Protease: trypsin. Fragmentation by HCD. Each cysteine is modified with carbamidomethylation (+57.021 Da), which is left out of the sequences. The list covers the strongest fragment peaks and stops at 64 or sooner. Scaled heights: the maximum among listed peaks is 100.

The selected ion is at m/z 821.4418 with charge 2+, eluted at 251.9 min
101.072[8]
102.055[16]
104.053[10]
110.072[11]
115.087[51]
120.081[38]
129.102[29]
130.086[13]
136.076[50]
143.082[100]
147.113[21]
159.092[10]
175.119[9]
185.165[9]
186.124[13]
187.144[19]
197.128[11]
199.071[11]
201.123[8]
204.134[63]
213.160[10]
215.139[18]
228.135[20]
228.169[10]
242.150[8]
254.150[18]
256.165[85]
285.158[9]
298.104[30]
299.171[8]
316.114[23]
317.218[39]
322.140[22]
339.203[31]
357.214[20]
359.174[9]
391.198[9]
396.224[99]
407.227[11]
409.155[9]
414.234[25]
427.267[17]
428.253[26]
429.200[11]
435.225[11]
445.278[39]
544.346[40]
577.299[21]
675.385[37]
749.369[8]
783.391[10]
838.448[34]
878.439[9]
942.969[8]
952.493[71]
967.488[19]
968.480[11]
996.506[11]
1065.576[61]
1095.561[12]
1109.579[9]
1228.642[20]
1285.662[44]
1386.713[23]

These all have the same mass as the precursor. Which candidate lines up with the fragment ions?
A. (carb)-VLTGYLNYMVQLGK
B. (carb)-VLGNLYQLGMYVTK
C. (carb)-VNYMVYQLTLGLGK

The answer is A. Matched b and y ions per candidate: 18 for A, 4 for B and 4 for C.

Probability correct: 99%
Explained peaks:
101.072  imm(Q)
104.053  imm(M)
115.087  a1
129.102  y1-H2O
130.086  y1-NH3
136.076  imm(Y)
143.082  b1
147.113  y1
186.124  y2-H2O
187.144  internal-LT-CO
197.128  internal-LT-H2O
204.134  y2
215.139  internal-LT
228.135  internal-LN
228.169  a2
242.150  internal-QL
256.165  b2
299.171  internal-QLG
317.218  y3
322.140  internal-TGY
339.203  b3-H2O
357.214  b3
359.174  internal-MVQ
391.198  internal-YLN
396.224  b4-H2O
409.155  internal-NYM
414.234  b4
427.267  y4-H2O
428.253  y4-NH3
435.225  internal-LTGY
445.278  y4
544.346  y5
577.299  b5
675.385  y6
838.448  y7
952.493  y8
967.488  b8
1065.576  y9
1228.642  y10
1285.662  y11
1386.713  y12